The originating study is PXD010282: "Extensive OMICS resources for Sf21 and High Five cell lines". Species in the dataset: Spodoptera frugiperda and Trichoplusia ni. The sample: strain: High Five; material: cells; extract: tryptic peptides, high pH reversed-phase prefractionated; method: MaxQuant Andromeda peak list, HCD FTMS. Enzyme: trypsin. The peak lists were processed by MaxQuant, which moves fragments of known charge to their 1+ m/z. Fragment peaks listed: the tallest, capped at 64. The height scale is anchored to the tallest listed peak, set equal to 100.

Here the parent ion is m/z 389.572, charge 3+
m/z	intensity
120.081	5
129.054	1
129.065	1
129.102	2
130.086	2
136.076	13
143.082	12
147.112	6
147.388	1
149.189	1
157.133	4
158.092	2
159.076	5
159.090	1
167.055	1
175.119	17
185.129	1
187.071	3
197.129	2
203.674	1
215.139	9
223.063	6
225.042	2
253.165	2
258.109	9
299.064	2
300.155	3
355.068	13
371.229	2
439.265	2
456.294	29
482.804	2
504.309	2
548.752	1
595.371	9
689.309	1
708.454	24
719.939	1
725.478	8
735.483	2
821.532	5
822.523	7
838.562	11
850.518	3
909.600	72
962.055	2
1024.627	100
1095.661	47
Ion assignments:
m/z 1024.627: y9
m/z 909.600: y8
m/z 1095.661: y10
m/z 456.294: y4
m/z 708.454: y6-NH3
m/z 175.119: y1
m/z 143.082: b2
m/z 838.562: y7
m/z 258.109: b3
m/z 595.371: y5-NH3
m/z 725.478: y6
m/z 159.076: int AD-CO
m/z 821.532: y7-NH3
m/z 157.133: int AL-CO
m/z 187.071: int AD
m/z 300.155: int DAL
m/z 504.309: y9-NH3^2
m/z 439.265: y4-NH3
m/z 158.092: y1-NH3
m/z 185.129: int AL
Suggested sequence: AADALLRPLAR, 0.99
Chemical formula: C51H91N17O14
Monoisotopic mass: 1165.6931 Da
Explained intensity: 80%
Bonds covered: 7 of 10
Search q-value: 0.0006